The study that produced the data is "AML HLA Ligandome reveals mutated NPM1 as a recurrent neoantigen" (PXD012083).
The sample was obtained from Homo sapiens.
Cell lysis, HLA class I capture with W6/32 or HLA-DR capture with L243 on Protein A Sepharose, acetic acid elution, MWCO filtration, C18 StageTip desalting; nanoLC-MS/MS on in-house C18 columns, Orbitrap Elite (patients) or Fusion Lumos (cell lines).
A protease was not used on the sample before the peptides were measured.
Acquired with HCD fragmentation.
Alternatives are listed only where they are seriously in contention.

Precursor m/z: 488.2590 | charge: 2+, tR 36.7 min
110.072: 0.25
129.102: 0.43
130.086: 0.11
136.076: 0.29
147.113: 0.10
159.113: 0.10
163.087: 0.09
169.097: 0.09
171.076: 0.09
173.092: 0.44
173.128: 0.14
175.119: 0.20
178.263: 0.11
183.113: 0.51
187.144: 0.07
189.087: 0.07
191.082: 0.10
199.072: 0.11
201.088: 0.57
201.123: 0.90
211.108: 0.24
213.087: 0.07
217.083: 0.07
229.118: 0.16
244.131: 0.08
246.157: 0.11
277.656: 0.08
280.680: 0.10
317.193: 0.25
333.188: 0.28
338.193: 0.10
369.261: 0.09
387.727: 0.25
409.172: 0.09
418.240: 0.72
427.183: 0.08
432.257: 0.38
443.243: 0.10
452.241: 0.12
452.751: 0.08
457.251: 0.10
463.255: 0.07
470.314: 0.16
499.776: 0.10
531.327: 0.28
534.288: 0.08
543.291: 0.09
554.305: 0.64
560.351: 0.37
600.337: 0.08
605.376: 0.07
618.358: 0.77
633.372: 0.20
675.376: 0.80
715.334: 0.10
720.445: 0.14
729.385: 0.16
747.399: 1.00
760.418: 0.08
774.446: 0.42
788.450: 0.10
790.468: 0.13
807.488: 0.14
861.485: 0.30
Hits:
#1 EVESLTAAR, probability 0.99
PTMs: none | Formula: C40H70N12O16 | Monoisotopic mass: 974.5033 Da | Error: +0.2 ppm | Matched intensity: 34% | Bonds covered: 7 of 8 | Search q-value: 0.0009 | Protein match: Pachytene checkpoint protein 2 homolog (TRIP13, Q15645) | Species: Homo sapiens | Observed mass: 974.503 Da
Matched peaks: y1 175.119, a2 201.123, b2-H2O 211.108, b2 229.118, TAA internal 244.131, y2 246.157, y3 317.193, y4 418.240, b4-H2O 427.183, y5 531.327, y6 618.358, y7-H2O 729.385, y7 747.399